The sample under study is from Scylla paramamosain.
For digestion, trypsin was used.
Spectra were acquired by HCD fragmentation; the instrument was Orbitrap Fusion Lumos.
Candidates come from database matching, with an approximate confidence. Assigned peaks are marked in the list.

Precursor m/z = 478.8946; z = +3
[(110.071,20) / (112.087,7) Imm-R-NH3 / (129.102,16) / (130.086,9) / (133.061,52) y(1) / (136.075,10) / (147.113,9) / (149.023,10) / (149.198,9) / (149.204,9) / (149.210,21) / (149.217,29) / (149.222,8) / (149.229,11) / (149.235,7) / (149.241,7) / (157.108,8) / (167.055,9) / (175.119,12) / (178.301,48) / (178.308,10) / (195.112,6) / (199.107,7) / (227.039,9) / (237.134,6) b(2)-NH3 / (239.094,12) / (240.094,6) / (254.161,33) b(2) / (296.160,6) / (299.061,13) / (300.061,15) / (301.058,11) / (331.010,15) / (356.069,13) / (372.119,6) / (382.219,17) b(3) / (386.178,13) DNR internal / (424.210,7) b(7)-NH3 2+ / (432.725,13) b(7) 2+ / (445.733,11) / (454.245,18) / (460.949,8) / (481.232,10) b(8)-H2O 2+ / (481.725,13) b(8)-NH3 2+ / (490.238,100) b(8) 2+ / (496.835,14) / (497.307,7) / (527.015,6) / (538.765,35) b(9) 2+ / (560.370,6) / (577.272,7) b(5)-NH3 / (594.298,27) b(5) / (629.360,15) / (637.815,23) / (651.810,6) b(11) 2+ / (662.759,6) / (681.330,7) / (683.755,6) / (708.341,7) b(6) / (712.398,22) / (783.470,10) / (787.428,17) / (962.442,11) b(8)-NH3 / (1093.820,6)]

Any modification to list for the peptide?
No modification to report.

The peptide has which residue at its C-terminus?
Residue: asparagine (N).

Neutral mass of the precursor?
In daltons, 1433.662, from (m/z − 1.00728) × 3.

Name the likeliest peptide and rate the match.
RPQPDNRDPPEN
Estimated probability: 99%
Also possible: none close

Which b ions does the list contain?
b2, b3, b5, b6, b7, b8, b9 and b11.

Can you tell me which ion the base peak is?
Peak m/z 490.238 -> b(8) 2+: the first 8 residues (RPQPDNRD), charge 2+.

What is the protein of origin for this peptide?
DnaJ homolog subfamily C member 10 (O3P69_013691, A0AAW0SR35), residues 208 to 219.

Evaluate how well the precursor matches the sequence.
Calc. m/z 478.8955, error -1.9 ppm.